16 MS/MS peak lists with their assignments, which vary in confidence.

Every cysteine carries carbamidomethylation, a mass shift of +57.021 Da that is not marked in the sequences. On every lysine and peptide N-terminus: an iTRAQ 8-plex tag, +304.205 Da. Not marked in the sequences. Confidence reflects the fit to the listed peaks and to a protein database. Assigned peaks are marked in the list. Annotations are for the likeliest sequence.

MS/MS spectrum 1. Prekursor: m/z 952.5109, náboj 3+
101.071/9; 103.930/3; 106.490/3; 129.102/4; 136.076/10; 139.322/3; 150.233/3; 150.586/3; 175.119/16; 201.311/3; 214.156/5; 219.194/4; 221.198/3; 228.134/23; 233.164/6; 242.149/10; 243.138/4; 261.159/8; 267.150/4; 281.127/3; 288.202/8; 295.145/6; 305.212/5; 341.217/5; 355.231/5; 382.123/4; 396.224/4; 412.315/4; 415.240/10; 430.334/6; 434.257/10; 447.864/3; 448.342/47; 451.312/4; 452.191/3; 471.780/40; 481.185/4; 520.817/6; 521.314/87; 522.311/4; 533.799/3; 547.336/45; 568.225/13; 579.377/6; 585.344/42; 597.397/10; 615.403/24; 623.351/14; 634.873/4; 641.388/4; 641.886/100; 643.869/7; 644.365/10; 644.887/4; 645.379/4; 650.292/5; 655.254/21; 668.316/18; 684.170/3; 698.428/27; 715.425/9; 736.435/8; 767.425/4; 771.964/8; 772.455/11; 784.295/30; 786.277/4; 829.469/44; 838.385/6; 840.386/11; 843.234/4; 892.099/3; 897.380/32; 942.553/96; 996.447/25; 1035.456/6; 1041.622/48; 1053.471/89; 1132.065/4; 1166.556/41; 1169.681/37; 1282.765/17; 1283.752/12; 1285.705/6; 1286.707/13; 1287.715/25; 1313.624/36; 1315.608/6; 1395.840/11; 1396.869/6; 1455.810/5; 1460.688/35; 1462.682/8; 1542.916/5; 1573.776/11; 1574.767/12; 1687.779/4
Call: no reliable match

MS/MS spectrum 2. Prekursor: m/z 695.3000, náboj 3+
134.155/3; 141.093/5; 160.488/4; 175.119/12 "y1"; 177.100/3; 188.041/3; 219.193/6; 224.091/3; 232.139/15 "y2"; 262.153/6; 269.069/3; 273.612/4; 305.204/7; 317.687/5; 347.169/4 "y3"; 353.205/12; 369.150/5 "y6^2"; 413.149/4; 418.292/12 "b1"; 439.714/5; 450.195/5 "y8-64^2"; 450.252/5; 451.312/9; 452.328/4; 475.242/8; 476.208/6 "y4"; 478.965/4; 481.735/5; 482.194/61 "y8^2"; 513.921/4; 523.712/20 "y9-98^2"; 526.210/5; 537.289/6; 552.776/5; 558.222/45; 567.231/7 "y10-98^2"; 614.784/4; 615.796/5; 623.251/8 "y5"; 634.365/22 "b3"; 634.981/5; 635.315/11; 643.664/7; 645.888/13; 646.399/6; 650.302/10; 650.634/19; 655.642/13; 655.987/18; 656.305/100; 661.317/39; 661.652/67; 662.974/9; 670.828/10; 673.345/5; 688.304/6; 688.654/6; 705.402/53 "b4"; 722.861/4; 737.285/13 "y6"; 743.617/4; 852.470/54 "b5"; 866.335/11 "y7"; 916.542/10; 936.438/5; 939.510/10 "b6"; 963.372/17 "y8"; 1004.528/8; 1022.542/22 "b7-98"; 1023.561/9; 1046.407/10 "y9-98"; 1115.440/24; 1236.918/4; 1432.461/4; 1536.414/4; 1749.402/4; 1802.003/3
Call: ITDAFST(ph)PENM(ox)EDGR selected as M+1 - near certain
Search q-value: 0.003
From protein: PHD-type domain-containing protein (PTTT1_LOCUS10747, A0A8J9SYE7)
Order taken from the database: T2-D3

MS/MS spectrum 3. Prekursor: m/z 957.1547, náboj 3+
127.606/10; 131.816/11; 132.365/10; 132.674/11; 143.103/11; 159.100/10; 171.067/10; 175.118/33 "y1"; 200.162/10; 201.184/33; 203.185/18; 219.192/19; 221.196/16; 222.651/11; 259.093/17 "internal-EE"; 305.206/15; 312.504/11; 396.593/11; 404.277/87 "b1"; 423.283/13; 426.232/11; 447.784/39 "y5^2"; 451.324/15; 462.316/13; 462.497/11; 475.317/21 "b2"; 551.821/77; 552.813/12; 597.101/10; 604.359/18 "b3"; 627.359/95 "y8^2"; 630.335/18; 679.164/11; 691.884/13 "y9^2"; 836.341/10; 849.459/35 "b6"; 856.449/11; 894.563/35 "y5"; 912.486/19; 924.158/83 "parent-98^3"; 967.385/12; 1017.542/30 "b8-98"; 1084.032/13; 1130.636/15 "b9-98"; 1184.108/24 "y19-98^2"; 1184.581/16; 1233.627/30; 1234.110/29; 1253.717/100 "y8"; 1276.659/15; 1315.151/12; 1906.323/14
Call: VAESSAVS(ph)IEEEPFDSSKLR selected as M+1 - very likely; alternatively VAES(ph)SAVSIEEEPFDSSKLR selected as M+1 - long shot
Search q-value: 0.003
From protein: Uncharacterized protein (PTTT1_LOCUS36674, A0A8J9SE00)
Order taken from the database: S4-A6, V7-E11, P13-D15, S16-L19

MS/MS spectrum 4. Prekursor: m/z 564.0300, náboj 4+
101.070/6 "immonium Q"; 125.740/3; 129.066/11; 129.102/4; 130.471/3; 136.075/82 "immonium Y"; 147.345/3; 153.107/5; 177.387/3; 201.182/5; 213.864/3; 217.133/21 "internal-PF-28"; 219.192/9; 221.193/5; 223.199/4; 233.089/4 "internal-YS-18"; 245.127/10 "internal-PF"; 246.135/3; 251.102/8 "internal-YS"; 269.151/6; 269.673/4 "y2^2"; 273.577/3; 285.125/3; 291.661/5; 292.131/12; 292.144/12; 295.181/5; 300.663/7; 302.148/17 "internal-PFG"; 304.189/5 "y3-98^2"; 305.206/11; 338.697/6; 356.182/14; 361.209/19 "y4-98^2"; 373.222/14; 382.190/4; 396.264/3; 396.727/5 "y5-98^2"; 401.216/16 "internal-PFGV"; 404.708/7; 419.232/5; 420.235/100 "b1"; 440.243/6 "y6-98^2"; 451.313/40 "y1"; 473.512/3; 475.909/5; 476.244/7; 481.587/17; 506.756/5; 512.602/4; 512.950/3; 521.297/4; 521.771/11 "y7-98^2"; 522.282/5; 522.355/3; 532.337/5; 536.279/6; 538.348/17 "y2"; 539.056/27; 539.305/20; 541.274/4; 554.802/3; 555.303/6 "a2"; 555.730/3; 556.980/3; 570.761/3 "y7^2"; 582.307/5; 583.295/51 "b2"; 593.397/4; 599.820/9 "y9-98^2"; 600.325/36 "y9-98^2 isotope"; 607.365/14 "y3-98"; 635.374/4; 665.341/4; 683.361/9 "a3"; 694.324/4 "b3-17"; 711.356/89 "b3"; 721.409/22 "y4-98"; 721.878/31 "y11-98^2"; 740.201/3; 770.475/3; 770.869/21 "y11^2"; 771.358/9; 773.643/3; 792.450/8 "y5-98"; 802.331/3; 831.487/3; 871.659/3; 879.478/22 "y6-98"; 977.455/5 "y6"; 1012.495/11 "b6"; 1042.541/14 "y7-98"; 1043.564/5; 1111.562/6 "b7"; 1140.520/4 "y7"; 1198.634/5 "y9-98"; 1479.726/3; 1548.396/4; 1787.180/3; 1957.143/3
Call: DYQPFGVYSANS(ph)SK selected as M+2 - very likely
From protein: Uncharacterized protein (PTTT1_LOCUS37216, A0A8J9SS59)
Order taken from the database: P4-G6, S9-S12

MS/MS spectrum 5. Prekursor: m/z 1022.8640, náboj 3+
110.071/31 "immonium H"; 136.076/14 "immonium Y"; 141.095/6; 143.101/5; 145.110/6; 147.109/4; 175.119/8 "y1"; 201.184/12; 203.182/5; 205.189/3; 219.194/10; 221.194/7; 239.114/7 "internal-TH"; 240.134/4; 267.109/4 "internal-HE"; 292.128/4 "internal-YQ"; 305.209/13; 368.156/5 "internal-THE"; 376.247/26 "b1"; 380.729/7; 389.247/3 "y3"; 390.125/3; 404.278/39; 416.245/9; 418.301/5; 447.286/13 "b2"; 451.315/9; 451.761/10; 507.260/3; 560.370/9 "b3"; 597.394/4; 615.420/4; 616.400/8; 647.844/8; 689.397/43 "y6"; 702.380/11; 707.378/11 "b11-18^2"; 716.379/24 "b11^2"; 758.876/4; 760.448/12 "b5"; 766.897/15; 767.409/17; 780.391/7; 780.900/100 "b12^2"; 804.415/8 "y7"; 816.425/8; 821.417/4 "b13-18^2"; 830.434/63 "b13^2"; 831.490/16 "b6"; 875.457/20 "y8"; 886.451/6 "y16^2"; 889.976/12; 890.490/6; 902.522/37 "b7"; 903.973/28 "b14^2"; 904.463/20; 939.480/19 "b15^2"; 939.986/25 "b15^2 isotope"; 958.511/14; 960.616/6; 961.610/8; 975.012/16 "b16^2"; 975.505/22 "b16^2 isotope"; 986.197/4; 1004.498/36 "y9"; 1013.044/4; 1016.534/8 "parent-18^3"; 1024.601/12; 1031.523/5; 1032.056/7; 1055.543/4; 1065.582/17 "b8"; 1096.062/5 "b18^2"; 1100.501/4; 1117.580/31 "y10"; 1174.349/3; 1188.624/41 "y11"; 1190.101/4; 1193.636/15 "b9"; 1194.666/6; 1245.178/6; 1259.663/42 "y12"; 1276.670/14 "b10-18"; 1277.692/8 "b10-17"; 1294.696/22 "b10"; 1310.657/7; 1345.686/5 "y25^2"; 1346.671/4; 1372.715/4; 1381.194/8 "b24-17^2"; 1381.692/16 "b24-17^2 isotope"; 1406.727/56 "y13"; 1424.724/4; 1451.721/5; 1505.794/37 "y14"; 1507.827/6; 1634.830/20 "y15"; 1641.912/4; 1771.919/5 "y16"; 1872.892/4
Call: AALEAAAYQTHEVFAAIEADSNVTLR selected as M+1 - near certain
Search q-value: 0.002
From protein: glycerol kinase (PTTT1_LOCUS44044, A0A8J9SF70)
Order taken from the database: E4-A5, S21-V23, T24-L25

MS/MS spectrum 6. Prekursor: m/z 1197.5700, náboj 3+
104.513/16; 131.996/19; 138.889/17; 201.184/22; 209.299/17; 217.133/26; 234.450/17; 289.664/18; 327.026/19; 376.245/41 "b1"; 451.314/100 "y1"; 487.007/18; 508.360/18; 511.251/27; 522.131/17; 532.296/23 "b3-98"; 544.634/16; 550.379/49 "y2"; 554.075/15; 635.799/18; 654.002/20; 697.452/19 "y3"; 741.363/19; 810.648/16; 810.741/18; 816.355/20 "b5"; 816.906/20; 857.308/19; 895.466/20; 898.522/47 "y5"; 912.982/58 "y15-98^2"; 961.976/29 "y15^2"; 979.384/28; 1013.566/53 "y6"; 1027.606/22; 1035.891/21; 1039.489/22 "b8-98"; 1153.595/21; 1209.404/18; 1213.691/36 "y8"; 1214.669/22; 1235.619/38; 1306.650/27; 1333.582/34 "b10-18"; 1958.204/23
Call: ASS(ph)GEYSALTAPFPSTGSVT(ph)TVDSNFVK selected as M+2 - long shot; alternatively ASS(ph)GEYSALTAPFPSTGS(ph)VTTVDSNFVK selected as M+2 - long shot; alternatively ASS(ph)GEYSALTAPFPSTGSVTT(ph)VDSNFVK selected as M+2 - long shot; alternatively AS(ph)SGEYSALTAPFPSTGSVT(ph)TVDSNFVK selected as M+2 - long shot

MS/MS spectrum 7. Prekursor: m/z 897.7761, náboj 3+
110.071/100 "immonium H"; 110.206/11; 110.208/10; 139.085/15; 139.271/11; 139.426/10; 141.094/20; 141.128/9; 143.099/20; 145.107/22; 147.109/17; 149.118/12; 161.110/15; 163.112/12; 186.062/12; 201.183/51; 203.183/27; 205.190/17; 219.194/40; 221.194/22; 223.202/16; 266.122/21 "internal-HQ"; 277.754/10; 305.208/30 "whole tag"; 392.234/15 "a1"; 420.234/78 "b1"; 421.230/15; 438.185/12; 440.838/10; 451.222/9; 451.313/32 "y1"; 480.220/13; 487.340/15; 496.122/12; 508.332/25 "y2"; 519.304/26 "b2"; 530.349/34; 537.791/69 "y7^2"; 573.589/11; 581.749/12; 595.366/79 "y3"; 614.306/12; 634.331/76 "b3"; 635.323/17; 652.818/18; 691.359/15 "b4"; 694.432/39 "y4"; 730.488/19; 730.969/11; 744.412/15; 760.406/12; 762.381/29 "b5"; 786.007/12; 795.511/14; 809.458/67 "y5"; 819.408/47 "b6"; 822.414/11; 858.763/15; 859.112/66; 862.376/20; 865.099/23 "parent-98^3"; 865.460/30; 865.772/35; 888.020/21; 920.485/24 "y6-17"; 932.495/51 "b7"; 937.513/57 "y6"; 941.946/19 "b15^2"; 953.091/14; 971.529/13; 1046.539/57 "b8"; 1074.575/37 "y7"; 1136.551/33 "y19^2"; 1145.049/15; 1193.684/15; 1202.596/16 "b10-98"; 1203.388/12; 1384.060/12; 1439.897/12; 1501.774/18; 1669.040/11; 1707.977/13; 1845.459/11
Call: DVN(deam)GAGINS(ph)SFAVHQDVSGK - very likely
Mass error: -3.6 ppm
Order taken from the database: S9-V13

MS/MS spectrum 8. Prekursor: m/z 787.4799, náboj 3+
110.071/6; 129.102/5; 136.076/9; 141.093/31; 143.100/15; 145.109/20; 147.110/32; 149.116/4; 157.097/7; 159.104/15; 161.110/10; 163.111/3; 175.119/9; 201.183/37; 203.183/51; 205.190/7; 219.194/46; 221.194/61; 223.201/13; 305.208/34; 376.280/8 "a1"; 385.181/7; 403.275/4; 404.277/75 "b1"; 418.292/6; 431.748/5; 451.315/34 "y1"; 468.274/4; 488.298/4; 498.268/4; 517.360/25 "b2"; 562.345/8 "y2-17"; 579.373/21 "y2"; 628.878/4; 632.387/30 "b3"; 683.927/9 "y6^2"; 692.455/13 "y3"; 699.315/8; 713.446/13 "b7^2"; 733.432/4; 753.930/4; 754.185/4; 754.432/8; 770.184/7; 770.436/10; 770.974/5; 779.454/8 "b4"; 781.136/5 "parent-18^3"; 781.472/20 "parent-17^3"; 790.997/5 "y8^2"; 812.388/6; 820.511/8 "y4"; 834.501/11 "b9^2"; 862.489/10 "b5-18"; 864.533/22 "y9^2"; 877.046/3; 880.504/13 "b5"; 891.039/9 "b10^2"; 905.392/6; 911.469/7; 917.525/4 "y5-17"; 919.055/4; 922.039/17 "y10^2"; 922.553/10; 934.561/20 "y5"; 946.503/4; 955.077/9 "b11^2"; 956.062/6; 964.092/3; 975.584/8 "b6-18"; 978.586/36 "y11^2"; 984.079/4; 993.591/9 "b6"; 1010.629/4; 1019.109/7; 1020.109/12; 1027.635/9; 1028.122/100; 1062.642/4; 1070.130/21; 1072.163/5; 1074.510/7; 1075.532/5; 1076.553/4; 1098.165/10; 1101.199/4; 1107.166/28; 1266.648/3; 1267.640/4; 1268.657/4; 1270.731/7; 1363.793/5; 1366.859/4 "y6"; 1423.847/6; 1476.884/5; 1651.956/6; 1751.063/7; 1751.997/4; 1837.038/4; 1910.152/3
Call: VIDFTIKNQLQK selected as M+1 - near certain
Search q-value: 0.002
From protein: ATP synthase subunit delta, chloroplastic (atpD, A0T0F0)
Order taken from the database: none

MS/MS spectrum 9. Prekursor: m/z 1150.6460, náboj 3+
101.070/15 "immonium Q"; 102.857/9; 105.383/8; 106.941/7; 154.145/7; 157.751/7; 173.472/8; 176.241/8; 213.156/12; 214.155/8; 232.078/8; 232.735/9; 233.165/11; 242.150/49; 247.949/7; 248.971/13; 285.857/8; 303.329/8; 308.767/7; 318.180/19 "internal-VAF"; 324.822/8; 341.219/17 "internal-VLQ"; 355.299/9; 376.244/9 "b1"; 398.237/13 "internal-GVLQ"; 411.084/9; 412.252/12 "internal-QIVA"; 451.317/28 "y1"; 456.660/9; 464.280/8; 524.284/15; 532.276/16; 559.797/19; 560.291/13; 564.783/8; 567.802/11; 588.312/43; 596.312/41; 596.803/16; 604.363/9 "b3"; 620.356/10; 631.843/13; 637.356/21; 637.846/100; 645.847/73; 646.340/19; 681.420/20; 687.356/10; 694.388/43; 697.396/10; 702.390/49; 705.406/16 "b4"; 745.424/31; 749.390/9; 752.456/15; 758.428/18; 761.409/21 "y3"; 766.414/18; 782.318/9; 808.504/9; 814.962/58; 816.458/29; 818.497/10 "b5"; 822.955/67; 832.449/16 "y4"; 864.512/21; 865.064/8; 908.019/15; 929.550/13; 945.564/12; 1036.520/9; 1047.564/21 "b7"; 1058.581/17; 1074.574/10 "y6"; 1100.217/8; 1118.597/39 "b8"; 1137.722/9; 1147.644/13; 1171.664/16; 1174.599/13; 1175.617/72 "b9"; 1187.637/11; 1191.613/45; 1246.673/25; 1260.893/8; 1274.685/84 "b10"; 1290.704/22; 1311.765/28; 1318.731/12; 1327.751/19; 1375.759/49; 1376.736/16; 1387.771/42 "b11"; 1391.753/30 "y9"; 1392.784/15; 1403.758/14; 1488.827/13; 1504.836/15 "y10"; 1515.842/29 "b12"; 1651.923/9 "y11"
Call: ALDTINDAGVLQIVAFIGFLELAFM(diox)K - very likely
Mass error: +0.6 ppm
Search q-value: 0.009
From protein: Protein fucoxanthin chlorophyll a/c protein (PTTT1_LOCUS50574, A0A8J9X892)
Order taken from the database: L2-D3, N6-D7, I13-A15, G18-L20, E21-L22, F24-M25

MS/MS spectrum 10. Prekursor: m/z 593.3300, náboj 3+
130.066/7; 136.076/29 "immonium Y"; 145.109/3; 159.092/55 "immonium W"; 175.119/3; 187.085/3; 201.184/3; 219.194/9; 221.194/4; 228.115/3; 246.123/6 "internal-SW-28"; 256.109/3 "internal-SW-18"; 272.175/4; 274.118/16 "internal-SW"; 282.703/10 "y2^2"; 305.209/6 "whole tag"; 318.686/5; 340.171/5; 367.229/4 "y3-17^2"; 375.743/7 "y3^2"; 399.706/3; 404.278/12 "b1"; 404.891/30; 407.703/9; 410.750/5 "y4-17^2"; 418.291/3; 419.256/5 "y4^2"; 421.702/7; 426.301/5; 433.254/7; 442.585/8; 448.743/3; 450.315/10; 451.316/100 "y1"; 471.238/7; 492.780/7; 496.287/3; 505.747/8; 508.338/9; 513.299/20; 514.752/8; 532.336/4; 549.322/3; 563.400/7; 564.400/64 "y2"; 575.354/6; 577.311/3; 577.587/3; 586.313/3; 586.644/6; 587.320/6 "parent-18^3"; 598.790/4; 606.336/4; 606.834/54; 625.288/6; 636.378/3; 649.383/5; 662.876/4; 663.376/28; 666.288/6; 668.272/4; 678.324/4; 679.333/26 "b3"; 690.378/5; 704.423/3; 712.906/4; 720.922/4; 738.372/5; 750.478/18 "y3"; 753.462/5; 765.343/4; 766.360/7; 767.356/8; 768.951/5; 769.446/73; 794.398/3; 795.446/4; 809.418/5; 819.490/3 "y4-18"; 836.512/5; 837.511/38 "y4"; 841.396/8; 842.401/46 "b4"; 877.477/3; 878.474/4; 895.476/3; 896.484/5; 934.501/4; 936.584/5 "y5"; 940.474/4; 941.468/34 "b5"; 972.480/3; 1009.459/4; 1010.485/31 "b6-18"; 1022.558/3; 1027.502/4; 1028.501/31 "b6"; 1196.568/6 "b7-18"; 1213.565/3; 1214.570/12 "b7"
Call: VCN(deam)YVSWIK - near certain
Mass error: -0.7 ppm
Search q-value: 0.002
From protein: Serine protease 1 (PRSS1, P00760)
Order taken from the database: C2-N3

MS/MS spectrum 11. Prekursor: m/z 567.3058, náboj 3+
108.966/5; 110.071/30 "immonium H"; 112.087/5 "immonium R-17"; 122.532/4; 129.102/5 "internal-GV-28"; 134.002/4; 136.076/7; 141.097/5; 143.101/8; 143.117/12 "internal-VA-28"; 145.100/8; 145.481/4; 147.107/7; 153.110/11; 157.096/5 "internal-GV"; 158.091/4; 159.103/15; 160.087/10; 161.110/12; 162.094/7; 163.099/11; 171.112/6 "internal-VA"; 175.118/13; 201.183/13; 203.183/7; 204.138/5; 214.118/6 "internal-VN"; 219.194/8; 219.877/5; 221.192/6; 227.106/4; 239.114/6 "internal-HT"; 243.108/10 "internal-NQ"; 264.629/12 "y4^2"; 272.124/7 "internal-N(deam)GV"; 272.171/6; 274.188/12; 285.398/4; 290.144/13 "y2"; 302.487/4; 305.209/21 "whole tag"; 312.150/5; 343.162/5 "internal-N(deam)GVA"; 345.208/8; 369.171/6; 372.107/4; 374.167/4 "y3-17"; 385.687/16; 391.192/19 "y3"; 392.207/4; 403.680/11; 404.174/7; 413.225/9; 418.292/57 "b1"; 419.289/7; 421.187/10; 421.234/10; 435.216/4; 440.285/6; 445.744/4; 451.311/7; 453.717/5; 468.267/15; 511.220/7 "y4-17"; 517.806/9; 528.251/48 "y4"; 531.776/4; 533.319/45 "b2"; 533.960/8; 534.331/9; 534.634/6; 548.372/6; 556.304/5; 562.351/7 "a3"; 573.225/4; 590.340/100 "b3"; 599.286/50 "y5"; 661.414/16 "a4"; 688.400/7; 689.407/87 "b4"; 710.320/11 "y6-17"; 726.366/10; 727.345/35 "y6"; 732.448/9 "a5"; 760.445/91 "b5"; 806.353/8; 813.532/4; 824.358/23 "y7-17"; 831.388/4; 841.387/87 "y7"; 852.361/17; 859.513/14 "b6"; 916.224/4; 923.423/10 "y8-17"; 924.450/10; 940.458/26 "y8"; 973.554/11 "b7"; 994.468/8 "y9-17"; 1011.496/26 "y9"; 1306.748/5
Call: LN(deam)GVAVNQAHTRD - near certain
Mass error: -0.0 ppm
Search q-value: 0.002
From protein: 40S ribosomal protein S17 (PTTT1_LOCUS51607, A0A8J9X8E5)
Order taken from the database: R12-D13

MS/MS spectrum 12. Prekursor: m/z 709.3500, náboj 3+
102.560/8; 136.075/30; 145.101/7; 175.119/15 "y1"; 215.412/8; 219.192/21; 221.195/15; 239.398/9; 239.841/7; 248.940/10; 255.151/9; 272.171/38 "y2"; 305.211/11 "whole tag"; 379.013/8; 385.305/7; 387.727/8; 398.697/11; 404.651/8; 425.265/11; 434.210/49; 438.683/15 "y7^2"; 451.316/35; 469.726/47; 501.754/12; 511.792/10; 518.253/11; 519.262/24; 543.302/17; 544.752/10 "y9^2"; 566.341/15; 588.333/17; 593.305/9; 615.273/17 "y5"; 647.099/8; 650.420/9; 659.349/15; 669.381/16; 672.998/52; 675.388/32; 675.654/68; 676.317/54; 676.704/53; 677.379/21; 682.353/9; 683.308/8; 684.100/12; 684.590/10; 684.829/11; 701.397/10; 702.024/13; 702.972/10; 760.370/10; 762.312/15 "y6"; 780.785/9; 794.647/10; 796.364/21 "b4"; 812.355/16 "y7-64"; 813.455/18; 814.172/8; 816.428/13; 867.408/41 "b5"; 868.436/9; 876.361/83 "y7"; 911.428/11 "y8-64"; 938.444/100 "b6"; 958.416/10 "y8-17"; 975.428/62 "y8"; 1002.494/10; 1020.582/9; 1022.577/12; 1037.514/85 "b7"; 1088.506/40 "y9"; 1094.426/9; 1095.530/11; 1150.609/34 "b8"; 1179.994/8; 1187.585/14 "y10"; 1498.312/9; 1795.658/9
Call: FDDNAAVIVNM(ox)DNNPR selected as M+1 - near certain
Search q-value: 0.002
From protein: Large ribosomal subunit protein uL14c (rpl14, A0T0I9)
Order taken from the database: F1-N4, D12-N14

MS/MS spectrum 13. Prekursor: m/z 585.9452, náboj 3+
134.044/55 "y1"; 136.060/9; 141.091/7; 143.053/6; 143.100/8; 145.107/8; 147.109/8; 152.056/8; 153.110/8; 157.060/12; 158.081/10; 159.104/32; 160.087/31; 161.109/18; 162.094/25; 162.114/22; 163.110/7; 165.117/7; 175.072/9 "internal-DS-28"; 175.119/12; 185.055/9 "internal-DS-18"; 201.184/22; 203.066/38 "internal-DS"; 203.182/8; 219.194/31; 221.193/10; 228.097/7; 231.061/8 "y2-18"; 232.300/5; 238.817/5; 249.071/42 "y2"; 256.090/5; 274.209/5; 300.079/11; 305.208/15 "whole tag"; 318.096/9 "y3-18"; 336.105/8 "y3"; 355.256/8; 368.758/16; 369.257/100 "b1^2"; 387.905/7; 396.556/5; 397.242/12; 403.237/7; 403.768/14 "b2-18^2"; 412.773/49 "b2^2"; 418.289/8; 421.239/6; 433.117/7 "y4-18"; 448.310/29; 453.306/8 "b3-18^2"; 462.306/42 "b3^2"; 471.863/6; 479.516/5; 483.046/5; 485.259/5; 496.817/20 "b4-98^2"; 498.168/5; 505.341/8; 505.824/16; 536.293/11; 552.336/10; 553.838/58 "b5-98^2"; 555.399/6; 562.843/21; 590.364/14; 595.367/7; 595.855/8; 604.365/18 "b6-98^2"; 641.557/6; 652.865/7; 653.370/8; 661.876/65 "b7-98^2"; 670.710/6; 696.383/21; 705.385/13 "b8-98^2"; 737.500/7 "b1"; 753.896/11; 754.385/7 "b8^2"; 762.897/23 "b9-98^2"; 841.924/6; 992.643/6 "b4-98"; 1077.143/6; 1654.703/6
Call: KSVS(ph)NTDSDD - likely; alternatively KSVSNT(ph)DSDD - long shot; alternatively KS(ph)VSNTDSDD - long shot
From protein: Glycosyltransferase 2-like domain-containing protein (PHATRDRAFT_49026, B7G987)

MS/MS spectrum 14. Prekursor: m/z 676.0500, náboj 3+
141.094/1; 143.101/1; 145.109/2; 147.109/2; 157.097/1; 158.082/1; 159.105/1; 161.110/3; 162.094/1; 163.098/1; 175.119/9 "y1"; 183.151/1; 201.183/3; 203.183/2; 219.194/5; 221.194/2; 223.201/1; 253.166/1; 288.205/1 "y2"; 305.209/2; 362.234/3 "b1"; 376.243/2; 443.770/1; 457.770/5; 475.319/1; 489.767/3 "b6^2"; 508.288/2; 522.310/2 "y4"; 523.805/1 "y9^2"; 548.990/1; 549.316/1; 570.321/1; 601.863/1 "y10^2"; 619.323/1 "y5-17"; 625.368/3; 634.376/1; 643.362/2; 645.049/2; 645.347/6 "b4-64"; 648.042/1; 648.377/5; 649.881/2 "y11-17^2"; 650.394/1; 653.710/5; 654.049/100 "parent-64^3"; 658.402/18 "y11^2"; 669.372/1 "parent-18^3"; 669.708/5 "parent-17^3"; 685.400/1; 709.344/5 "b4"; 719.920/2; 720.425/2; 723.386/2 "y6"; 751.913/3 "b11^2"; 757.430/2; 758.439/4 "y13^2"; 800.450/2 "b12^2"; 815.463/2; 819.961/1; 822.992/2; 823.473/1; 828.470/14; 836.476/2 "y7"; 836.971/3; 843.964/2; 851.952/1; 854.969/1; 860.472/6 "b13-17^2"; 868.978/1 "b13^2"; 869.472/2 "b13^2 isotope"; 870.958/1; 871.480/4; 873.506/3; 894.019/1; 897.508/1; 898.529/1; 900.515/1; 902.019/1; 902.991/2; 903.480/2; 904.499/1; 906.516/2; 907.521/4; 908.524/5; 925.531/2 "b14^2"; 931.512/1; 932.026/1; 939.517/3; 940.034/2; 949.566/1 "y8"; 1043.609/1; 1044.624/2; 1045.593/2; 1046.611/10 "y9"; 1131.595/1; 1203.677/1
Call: GM(ox)AEIRPLLSNPHIR selected as M+2 - near certain
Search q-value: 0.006
From protein: Uncharacterized protein (PHATRDRAFT_54869, B7G685)
Order taken from the database: A3-E4, S10-N11

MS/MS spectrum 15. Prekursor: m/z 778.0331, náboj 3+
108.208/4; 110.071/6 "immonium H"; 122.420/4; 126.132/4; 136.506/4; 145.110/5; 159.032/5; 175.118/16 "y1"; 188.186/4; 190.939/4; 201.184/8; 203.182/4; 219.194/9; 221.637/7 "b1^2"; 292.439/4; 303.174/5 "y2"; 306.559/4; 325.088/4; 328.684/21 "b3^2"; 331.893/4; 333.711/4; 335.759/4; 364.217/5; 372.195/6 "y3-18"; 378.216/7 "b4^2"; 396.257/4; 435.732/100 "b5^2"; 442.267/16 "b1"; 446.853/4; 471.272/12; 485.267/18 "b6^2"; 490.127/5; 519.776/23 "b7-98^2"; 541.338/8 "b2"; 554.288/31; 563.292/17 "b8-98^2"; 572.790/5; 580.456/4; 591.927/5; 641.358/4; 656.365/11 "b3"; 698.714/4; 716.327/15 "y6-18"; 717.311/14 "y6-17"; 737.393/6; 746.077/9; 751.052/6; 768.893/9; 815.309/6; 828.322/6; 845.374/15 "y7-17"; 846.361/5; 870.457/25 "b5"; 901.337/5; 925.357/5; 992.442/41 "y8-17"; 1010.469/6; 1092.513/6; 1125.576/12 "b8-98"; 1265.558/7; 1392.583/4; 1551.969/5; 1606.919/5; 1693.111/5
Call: HVDVDVS(ph)SVFQSEQSQR selected as M+1 - likely; alternatively HVDVDVS(ph)SVFQ(deam)SEQSQR - long shot; alternatively HVDVDVS(ph)SVFQSEQ(deam)SQR - long shot; alternatively HVDVDVSS(ph)VFQSEQSQR selected as M+1 - long shot
From protein: DUF6824 domain-containing protein (PTTT1_LOCUS25952, A0A8J9SN49)

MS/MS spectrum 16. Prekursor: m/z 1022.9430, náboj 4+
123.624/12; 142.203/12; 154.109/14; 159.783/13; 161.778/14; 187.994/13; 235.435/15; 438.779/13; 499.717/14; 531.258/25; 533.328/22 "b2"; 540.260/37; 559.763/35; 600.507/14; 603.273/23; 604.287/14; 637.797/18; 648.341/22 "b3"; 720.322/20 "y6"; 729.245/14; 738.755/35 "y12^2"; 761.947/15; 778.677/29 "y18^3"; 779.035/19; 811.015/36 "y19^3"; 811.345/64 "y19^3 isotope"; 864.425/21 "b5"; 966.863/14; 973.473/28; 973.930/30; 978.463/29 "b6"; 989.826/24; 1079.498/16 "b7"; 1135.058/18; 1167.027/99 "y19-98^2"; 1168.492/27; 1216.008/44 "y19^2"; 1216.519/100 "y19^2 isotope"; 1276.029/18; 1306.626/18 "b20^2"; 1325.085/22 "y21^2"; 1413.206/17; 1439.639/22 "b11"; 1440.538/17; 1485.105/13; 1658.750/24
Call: EVDSENTGSSEFAPPKDGGVPDS(ph)M(ox)DDERSDDV selected as M+1 - toss-up; alternatively EVDSENTGSSEFAPPKDGGVPDSM(ox)DDERS(ph)DDV selected as M+1 - long shot
From protein: SGNH hydrolase-type esterase domain-containing protein (PHATRDRAFT_bd1252, B7S3S6)

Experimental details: Species sampled: Phaeodactylum tricornutum. The digest was prepared with trypsin. Analysis was carried out on LTQ Orbitrap Velos.